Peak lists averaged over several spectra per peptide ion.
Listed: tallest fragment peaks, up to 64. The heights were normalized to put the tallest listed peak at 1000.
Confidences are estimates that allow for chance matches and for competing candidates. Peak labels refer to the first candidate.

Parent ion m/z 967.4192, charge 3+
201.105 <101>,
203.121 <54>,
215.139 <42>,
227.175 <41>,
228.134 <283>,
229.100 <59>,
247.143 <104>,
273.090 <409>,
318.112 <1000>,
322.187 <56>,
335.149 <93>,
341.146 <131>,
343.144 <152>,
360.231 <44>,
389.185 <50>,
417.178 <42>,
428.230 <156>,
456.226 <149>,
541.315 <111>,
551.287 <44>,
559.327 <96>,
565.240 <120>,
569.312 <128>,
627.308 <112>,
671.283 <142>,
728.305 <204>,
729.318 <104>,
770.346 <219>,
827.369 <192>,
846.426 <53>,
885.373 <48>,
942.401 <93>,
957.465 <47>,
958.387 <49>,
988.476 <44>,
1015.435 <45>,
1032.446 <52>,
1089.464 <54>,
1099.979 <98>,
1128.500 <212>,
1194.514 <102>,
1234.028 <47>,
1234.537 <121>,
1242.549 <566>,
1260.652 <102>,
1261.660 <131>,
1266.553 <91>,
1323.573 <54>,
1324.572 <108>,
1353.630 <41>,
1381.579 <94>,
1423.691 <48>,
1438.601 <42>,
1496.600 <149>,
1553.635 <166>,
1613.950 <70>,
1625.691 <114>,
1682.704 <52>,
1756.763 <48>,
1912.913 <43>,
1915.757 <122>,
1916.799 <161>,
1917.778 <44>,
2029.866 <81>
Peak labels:
int. GGL: 228.13
b3: 318.11
int. PMGG: 343.14
a4: 389.19
b4: 417.18
int. PMGGL: 456.23
int. PMGGLL: 569.31
y5: 671.28
y6: 770.35
y7: 885.37
y15++: 958.39
y8-NH3: 1015.44
y8: 1032.45
y18++: 1099.98
y19++: 1128.50
y21-NH3++: 1234.03
y21-NH3++ isotope: 1234.54
y21++: 1242.55
y10: 1266.55
y11: 1381.58
y12: 1496.60
y15: 1915.76
First choice: DAMVPMGGLLC[+57.0215]MKDDSFFDVYTECR, probability 0.99
PTMs: carbamidomethylation on C11 | Elemental formula: C124H190N30O40S5 | Calculated monoisotopic mass: 2899.2359 Da | Source protein: Tryptophanase (tnaA, P0A853) | Residues whose order the peaks leave open: D1-M3, P5-M6, G8-L10, C11-K13, S16-F17, Y21-R25

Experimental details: Taxonomy: Escherichia coli. Fragmentation technique: HCD.